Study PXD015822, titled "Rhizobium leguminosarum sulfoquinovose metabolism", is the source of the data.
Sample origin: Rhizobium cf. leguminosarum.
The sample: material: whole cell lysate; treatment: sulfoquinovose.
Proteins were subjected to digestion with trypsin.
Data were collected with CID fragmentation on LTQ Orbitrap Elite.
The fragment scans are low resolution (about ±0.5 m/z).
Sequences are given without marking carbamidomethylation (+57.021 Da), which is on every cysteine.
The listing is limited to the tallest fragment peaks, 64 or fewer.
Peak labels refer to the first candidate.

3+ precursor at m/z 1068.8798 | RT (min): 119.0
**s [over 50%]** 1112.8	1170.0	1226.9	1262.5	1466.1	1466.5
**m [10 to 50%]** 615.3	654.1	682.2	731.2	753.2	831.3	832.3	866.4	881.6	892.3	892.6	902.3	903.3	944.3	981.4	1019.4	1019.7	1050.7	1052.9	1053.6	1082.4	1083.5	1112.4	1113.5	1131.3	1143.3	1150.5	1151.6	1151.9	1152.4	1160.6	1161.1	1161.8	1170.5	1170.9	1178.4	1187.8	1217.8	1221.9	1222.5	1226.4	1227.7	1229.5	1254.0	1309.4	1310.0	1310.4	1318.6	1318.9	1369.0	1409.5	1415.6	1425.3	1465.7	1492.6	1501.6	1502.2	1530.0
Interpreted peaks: y6 (615.3); y8 +TD (831.3); y9 +A (902.3); y11 +TF (1150.5); y18^2 (892.6); y22^2 (1112.8); y23^2 +D (1170.0); y24^2 +L (1226.9); y25^2 +A (1262.5); y26^2 +I (1318.9); b7 (682.2); b8 +A (753.2); b9 +L (866.4); b10 +D (981.4); b11 +T (1082.4); b23^2 (1151.9); b24^2 +A (1187.8); b28^2 (1409.5); b29^2 +L (1466.1); b30^2 +A (1501.6); b31^2 +G (1530.0); y9 M+1 (903.3); b11 M+1 (1083.5); y11 M+1 (1151.6)
Best match: DAGLLVIALDTPLEPADAADATFATDNLLAGK with a sodium ion in place of a proton (+21.982 Da) (unlocalised)
How sure: tentative, 40%